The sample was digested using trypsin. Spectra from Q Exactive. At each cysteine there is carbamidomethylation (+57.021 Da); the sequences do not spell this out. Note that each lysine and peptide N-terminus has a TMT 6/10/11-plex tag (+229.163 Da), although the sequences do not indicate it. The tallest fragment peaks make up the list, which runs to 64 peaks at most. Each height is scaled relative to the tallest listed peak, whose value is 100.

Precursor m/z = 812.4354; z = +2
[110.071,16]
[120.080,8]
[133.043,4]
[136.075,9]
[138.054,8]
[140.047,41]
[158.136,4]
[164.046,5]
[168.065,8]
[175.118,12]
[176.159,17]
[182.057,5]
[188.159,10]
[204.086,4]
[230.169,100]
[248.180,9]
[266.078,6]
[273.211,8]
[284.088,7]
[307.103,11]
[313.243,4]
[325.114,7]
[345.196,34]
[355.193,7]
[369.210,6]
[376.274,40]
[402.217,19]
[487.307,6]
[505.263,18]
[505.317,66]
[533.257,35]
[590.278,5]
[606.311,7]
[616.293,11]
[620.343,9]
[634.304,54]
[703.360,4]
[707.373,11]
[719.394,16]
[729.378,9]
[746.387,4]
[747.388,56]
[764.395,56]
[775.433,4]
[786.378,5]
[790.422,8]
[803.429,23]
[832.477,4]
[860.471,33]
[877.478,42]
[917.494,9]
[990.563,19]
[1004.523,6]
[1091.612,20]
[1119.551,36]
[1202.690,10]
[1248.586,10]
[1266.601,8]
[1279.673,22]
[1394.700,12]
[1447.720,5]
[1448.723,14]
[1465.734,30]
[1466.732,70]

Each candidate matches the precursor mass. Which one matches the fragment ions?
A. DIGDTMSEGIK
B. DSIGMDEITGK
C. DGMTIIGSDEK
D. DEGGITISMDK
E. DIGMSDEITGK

Option: C; peptide: DGMTIIGSDEK.

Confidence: near certain, 99%
Identified fragments: 376.27 = y1, 505.32 = y2, 620.34 = y3, 707.37 = y4, 764.40 = y5, 877.48 = y6, 990.56 = y7, 1091.61 = y8, 1279.67 = y10, 345.20 = b1, 402.22 = b2, 533.26 = b3, 634.30 = b4, 747.39 = b5, 860.47 = b6, 917.49 = b7, 1004.52 = b8, 1119.55 = b9, 1248.59 = b10, 487.31 = y2-H2O, 746.39 = y5-H2O, 616.29 = b4-H2O, 729.38 = b5-H2O, 505.26 = a3, 606.31 = a4, 719.39 = a5, 832.48 = a6, 803.43 = precursor-H2O 2+, 230.17 = whole tag